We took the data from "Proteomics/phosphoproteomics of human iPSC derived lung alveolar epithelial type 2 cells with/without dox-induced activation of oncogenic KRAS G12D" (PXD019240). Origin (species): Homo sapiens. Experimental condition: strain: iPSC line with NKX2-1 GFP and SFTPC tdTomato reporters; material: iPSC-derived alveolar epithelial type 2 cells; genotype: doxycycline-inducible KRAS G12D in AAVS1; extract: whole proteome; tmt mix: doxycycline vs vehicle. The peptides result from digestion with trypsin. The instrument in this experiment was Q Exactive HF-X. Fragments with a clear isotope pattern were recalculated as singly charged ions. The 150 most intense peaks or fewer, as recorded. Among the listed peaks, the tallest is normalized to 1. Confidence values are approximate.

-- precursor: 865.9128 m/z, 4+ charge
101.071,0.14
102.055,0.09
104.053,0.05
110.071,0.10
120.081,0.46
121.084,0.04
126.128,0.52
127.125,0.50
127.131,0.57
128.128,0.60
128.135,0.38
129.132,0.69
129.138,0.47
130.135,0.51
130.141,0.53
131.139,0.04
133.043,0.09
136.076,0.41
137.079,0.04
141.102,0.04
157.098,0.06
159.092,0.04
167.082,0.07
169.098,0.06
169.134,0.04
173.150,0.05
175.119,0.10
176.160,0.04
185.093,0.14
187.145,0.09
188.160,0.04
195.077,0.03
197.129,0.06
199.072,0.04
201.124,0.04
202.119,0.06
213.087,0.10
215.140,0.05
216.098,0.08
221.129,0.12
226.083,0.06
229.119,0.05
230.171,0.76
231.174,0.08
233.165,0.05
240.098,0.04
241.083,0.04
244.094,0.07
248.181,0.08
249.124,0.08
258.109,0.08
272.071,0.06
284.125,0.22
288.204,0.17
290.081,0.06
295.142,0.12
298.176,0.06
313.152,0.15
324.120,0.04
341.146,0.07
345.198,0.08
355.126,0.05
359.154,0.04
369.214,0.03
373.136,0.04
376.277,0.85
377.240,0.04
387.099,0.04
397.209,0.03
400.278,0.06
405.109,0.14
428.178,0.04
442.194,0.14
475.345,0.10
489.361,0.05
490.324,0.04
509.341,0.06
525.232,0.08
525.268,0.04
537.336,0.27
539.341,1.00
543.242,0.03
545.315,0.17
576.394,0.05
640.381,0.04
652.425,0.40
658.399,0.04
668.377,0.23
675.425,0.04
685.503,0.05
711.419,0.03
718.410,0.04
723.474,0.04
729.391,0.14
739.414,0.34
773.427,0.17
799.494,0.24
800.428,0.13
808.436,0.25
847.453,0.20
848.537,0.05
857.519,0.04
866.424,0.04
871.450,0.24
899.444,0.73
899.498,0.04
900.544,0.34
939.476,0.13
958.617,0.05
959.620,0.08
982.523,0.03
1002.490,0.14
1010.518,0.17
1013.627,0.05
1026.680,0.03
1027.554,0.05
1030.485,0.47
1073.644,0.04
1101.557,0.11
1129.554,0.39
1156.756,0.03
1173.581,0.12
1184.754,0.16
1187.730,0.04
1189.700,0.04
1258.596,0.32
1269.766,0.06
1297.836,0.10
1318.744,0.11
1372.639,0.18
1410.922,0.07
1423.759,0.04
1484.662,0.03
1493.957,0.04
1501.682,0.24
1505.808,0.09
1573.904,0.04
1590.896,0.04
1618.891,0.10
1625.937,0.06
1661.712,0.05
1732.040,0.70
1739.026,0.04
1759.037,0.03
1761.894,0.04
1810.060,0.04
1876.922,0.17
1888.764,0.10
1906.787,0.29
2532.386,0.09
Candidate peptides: {"[TMT6plex]-LGHMAC[Carbamidomethyl]MVENEC[Carbamidomethyl]EDPSQETITFLYK[TMT6plex]": 0.99}
Modifications: a TMT 6/10/11-plex tag on the N-terminus, carbamidomethylation on C6, carbamidomethylation on C12 and a TMT 6/10/11-plex tag on K25 | Precursor mass error: -0.1 ppm | Bond coverage: 17 of 24 | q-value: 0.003 | From protein: DNA mismatch repair protein Msh6 (MSH6, P52701) | Residues: 1264-1288 | Taxon: Homo sapiens | Observed mass: 3459.622 Da | Order not fixed by the main ion series: L1-G2, E13-T19
Peak assignments: [(101.071, "imm(Q)"), (102.055, "imm(E)"), (104.053, "imm(M)"), (110.071, "imm(H)"), (120.081, "imm(F)"), (121.084, "imm(F)+i"), (126.128, "tag reporter"), (127.125, "tag reporter"), (127.131, "tag reporter"), (128.128, "tag reporter"), (128.135, "tag reporter"), (129.132, "tag reporter"), (129.138, "tag reporter"), (130.135, "tag reporter"), (130.141, "tag reporter"), (131.139, "tag reporter"), (133.043, "imm(C(cam))"), (136.076, "imm(Y)"), (137.079, "imm(Y)+i"), (157.098, "int(PS-CO)"), (167.082, "int(PS-H2O)"), (185.093, "int(PS)"), (187.145, "int(TI-CO)"), (197.129, "int(TI-H2O)"), (201.124, "int(VE-CO)"), (213.087, "int(DP)"), (215.140, "int(TI)"), (216.098, "int(SQ)"), (221.129, "int(TF-CO)"), (226.083, "int(EN-H2O)"), (229.119, "int(VE)"), (230.171, "cleaved tag"), (231.174, "cleaved tag+i"), (240.098, "int(QE-H2O)"), (244.094, "int(EN)"), (249.124, "int(TF)"), (258.109, "int(QE)"), (272.071, "int(EC[Carbamidomethyl]-H2O)"), (290.081, "int(EC[Carbamidomethyl])"), (295.142, "int(PSQ-H2O)"), (313.152, "int(PSQ)"), (341.146, "int(QET-H2O)"), (355.126, "int(ENE-H2O)"), (359.154, "int(QET)"), (373.136, "int(ENE)"), (376.277, "y1"), (387.099, "int(C[Carbamidomethyl]ED-H2O)"), (400.278, "b2"), (405.109, "int(C[Carbamidomethyl]ED)"), (428.178, "int(DPSQ)"), (442.194, "int(PSQE)"), (509.341, "a3"), (537.336, "b3"), (539.341, "y2"), (543.242, "int(PSQET)"), (640.381, "a4"), (652.425, "y3"), (668.377, "b4"), (711.419, "a5"), (739.414, "b5"), (799.494, "y4"), (871.450, "a6"), (899.444, "b6"), (900.544, "y5"), (1002.490, "a7"), (1013.627, "y6"), (1030.485, "b7"), (1101.557, "a8"), (1129.554, "b8"), (1258.596, "b9"), (1372.639, "b10"), (1484.662, "b11-NH3"), (1501.682, "b11"), (1661.712, "b12"), (1888.764, "b14-NH3")]